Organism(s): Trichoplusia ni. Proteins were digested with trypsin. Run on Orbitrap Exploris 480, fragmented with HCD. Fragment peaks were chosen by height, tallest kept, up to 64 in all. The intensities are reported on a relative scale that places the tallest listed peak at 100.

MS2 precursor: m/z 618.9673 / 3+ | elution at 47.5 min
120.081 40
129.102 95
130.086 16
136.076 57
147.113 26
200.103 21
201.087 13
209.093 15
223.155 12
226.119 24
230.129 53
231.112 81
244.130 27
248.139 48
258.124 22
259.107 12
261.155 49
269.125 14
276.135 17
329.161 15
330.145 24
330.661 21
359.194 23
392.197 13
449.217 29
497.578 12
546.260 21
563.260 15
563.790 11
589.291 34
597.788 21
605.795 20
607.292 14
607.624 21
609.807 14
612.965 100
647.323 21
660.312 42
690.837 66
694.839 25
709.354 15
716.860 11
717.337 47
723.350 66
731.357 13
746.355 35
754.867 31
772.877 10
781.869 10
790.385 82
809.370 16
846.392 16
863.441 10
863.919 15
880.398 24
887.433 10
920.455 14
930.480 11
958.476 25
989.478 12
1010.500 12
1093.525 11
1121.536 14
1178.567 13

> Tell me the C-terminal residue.
K, lysine.

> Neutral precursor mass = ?
1853.880 Da. Working: subtract the proton mass 1.00728 from the m/z, then multiply by 3.

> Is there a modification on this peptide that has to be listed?
No reportable modification.

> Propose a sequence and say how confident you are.
QFAQSVRSAYGPNGMNK
ID confidence: 99%

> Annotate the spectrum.
| m/z | ion |
|---|---|
| 147.113 | y1 |
| 261.155 | y2 |
| 392.197 | y3 |
| 449.217 | y4 |
| 563.260 | y5 |
| 660.312 | y6 |
| 330.661 | y6++ |
| 717.337 | y7 |
| 880.398 | y8 |
| 597.788 | y11++ |
| 647.323 | y12++ |
| 690.837 | y13++ |
| 754.867 | y14++ |
| 790.385 | y15++ |
| 863.919 | y16++ |
| 276.135 | b2 |
| 129.102 | y1-H2O |
| 130.086 | y1-NH3 |
| 244.130 | y2-NH3 |
| 746.355 | y14-NH3++ |
| 781.869 | y15-NH3++ |
| 258.124 | b2-H2O |
| 259.107 | b2-NH3 |
| 329.161 | b3-H2O |
| 330.145 | b3-NH3 |
| 887.433 | b8-NH3 |
| 958.476 | b9-NH3 |
| 1121.536 | b10-NH3 |
| 1178.567 | b11-NH3 |
| 589.291 | b11-H2O++ |
| 694.839 | b13-H2O++ |
| 723.350 | b14-H2O++ |
| 248.139 | a2 |
| 612.965 | precursor-H2O+++ |
| 200.103 | int(AQ) |
| 269.125 | int(GPN) |
| 120.081 | imm(F) |
| 136.076 | imm(Y) |

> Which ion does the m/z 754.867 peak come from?
m/z 754.867, ion y14++, the last 14 residues (QSVRSAYGPNGMNK), charge 2+.